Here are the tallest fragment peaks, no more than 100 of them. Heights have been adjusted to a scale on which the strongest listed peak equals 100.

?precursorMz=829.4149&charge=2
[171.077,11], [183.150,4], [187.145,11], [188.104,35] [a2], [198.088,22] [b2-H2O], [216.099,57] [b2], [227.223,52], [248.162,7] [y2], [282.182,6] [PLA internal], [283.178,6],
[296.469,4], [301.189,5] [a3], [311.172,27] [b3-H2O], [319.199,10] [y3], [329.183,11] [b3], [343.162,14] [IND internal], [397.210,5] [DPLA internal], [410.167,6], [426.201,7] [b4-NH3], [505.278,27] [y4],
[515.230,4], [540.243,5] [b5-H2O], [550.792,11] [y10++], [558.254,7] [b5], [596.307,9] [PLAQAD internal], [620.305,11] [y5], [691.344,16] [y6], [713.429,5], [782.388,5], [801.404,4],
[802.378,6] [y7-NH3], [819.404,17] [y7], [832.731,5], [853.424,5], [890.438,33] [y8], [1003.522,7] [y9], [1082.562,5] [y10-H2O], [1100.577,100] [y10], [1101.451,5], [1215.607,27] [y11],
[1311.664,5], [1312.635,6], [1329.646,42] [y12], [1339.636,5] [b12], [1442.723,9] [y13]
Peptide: NTINDPLAQADWATK
Estimated probability: 99%
Chemical formula: C72H112N20O25
Error: +2.7 ppm
Intensity explained: 80%
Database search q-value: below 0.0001
Taxon: Danio rerio
Order not shown by the fragments: N1-T2, T14-K15

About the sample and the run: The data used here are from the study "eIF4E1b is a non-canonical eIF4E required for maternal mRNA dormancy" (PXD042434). Sampled organism(s): Danio rerio. Peptides were produced with trypsin as the protease. Fragmentation method: HCD.